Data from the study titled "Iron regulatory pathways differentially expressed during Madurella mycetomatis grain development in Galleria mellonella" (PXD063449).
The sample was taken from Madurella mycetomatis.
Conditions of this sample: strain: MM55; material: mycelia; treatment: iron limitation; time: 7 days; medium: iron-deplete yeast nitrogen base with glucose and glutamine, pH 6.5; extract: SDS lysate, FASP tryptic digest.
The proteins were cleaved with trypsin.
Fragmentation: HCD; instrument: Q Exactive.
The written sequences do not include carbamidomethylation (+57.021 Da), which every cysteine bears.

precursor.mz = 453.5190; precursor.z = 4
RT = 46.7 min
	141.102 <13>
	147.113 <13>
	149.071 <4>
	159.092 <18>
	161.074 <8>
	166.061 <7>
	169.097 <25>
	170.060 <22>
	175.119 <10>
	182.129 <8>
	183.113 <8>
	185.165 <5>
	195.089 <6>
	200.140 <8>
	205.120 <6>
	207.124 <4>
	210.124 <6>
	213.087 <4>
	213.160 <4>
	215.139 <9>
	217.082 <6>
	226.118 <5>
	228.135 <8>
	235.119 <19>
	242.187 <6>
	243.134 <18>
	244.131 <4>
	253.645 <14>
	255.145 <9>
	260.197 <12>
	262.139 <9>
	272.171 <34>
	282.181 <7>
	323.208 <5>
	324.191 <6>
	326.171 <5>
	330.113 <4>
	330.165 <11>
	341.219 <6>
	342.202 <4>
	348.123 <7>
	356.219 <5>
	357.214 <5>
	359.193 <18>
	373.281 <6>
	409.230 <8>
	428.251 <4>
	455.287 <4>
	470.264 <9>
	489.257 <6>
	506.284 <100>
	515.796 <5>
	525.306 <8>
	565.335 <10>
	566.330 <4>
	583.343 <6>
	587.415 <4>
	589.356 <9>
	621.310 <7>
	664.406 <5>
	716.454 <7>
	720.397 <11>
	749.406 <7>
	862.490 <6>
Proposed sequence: QVLELVVPALKDPHPR
Estimated probability: 99%
Also possible: none
Modifications: none
Chemical formula: C83H139N23O22
Intensity explained: 67%
Bond coverage: 13 of 15
Protein match: Importin subunit beta-3 (MMYC01_207965, A0A175VUR9)
Taxon: Madurella mycetomatis
Marked peaks: 506.284 is y4, 272.171 is y2, 169.097 is int PA, 235.119 is int PH, 243.134 is int LE, 253.645 is y4^2+, 141.102 is int PA-28, 565.335 is y10^2+, 175.119 is y1, 470.264 is b4, 215.139 is int LE-28, 255.145 is y2-17, 228.135 is b2, 525.306 is int PALKD, 409.230 is y3, 200.140 is a2, 282.181 is int PAL, 749.406 is y6, 621.310 is y5, 324.191 is b3-17, 242.187 is int LK, 210.124 is b2-18, 583.343 is b5, 205.120 is y3^2+, 862.490 is y7, 341.219 is b3, 489.257 is y4-17, 185.165 is int VL-28, 357.214 is int LKD, 356.219 is int LEL, 515.796 is y9^2+, 323.208 is b3-18, 664.406 is b6-18, 207.124 is int PH-28, 244.131 is int KD, 213.087 is int DP, 213.160 is int VL, 342.202 is int VLE, 428.251 is int ALKD, 455.287 is int VLEL